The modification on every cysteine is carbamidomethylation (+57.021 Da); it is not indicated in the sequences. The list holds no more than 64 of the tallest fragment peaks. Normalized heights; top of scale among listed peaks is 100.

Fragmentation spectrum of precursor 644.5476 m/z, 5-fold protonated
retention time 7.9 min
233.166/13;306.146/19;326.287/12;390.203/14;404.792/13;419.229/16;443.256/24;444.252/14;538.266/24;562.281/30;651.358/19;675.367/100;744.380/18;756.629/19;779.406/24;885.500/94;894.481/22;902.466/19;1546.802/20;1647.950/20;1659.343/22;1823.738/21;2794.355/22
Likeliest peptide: SAFLEPISVHFHIGSQLLDLEPIIEASQK
Match confidence: 60%
Assigned peaks:
233.166/13 <?>;306.146/19 <b3>;326.287/12 <?>;390.203/14 <int FLE>;404.792/13 <?>;419.229/16 <b4>;443.256/24 <y8^2+>;444.252/14 <?>;538.266/24 <?>;562.281/30 <y5>;651.358/19 <?>;675.367/100 <y6>;744.380/18 <?>;756.629/19 <?>;779.406/24 <?>;885.500/94 <y8>;894.481/22 <?>;902.466/19 <?>;1546.802/20 <?>;1647.950/20 <?>;1659.343/22 <?>;1823.738/21 <?>;2794.355/22 <?>

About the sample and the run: Sample details: organism: Helicobacter pylori. Digestion: trypsin.